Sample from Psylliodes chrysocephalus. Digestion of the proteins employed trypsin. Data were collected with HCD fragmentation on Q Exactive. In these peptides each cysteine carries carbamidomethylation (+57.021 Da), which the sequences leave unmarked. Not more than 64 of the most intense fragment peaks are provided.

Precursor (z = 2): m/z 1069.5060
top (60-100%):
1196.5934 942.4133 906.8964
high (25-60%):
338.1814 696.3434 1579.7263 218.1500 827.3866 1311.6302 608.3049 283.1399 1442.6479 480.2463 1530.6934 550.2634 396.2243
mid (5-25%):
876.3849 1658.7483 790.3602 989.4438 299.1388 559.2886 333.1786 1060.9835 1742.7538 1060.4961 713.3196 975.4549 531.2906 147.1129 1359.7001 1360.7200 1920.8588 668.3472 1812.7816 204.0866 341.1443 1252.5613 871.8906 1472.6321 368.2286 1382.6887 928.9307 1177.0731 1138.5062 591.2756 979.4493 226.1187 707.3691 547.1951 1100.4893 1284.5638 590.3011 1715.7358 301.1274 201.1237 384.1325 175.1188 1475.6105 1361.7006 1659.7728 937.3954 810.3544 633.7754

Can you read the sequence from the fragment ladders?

With a charge of 2+, the precursor at m/z 1069.5060 amounts to 2136.997 Da as a neutral molecule.

y ladder as read from the C-terminus, with water plus a proton (19.018) as the base:
y1 147.1129: +128.0951 = K
y2 218.1500: +71.0371 = A
y3 333.1786: +115.0286 = D
y4 480.2463: +147.0677 = F
y5 608.3049: +128.0586 = Q
y6 707.3691: +99.0642 = V
y ion 1196.5934: +489.2243 = an unresolved gap
y ion 1311.6302: +115.0368 = D
y ion 1579.7263: +268.0961 = a gap consistent with H + M
Step from the final y ion to the whole peptide (MH+): 558.28 = an unresolved gap

b ladder, read from the N-terminal end, beginning with a proton (1.007):
b ion 283.1399: +282.1326 = an unresolved gap
b ion 396.2243: +113.0844 = L/I
b ion 559.2886: +163.0643 = Y
b ion 696.3434: +137.0548 = H
b ion 827.3866: +131.0432 = M
b ion 942.4133: +115.0267 = D
b ion 1284.5638: +342.1505 = an unresolved gap
b ion 1530.6934: +246.1296 = a gap consistent with F + V
b ion 1658.7483: +128.0549 = Q
b ion 1920.8588: +262.1105 = a gap consistent with D + F
Gap from the last b ion to MH+ - H2O: 199.14 = a gap consistent with A + K

The complement of y 707.3691 lies 147.08 from b 1284.5638: F

Together the steps give [282.1326 Da]LYHMD[342.1505 Da]FVQFDAK, with each open stretch written as its mass. Mass does not tell L from I, so L stands for either.

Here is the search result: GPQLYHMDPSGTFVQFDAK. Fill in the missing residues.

GPQ accounts for the 282.1326 gap (calc. 282.133).
PSGT accounts for the 342.1505 gap (calc. 342.154).
The whole peptide comes to 2136.994 Da, against 2136.997 measured.

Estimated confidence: high, 99%
Identified fragments:
* 147.11 = y1
* 201.12 = y2-NH3
* 218.15 = y2
* 226.12 = internal PQ
* 283.14 = b3
* 301.13 = internal YH
* 333.18 = y3
* 368.23 = a4
* 384.13 = internal HMD
* 396.22 = b4
* 480.25 = y4
* 531.29 = a5
* 547.20 = internal YHMD
* 559.29 = b5
* 590.30 = y5-H2O
* 591.28 = y5-NH3
* 608.30 = y5
* 633.78 = b12-H2O^2
* 668.35 = a6
* 696.34 = b6
* 707.37 = y6
* 713.32 = y13-NH3^2
* 790.36 = y14^2
* 810.35 = b7-NH3
* 827.39 = b7
* 871.89 = y15^2
* 942.41 = b8
* 1060.50 = parent-H2O^2
* 1060.98 = parent-NH3^2
* 1196.59 = y11
* 1284.56 = b12
* 1311.63 = y12
* 1442.65 = y13
* 1530.69 = b14
* 1579.73 = y14
* 1658.75 = b15
* 1742.75 = y15
* 1920.86 = b17